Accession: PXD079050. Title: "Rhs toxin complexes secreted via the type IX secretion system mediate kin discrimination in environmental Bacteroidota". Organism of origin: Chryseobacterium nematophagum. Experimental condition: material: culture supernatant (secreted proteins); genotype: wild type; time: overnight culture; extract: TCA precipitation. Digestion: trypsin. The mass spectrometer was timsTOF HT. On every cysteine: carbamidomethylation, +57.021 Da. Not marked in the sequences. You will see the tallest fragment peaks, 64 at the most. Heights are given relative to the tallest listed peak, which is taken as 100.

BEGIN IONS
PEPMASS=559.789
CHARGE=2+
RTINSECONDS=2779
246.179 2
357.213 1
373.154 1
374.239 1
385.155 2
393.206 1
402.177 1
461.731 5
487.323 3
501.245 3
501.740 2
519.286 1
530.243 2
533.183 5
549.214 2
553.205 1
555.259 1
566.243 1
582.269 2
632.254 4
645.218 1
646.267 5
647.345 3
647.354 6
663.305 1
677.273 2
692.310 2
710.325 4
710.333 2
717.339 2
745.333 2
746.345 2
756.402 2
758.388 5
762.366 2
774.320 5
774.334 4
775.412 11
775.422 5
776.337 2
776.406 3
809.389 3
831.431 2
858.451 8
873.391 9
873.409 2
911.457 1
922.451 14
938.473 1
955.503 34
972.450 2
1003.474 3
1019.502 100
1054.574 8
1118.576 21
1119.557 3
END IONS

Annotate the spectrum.
246.18: y2 +VK
374.24: y3 +Q
487.32: y4 +L
647.35: y5 +C
775.41: y6 +Q
922.45: y7 +M(+15.99)
461.73: y7^2+
1019.50: y8 +P
632.25: b5
745.33: b6 +L
873.39: b7 +Q
972.45: b8 +V
357.21: y3-NH3
758.39: y6-NH3
858.45: y7-CH4SO
955.50: y8-CH4SO
501.74: y8-NH3^2+
717.34: a6
1118.58: precursor
373.15: int PM(+15.99)Q
501.25: int CLQV
530.24: int QCLQ
533.18: int PM(+15.99)QC
549.21: int M(+15.99)QCL
646.27: int PM(+15.99)QCL

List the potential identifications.
VPM(+15.99)QCLQVK
Assignment confidence: high

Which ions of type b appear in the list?
b5, b6, b7 and b8.

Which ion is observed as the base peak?
At m/z 1019.502: y8, corresponding to the last 8 residues (PMQCLQVK), charge 1+.

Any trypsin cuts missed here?
Zero missed sites.

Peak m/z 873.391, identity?
The peak at m/z 873.391 is the ion b7, which here means the first 7 residues (VPMQCLQ), charge 1+.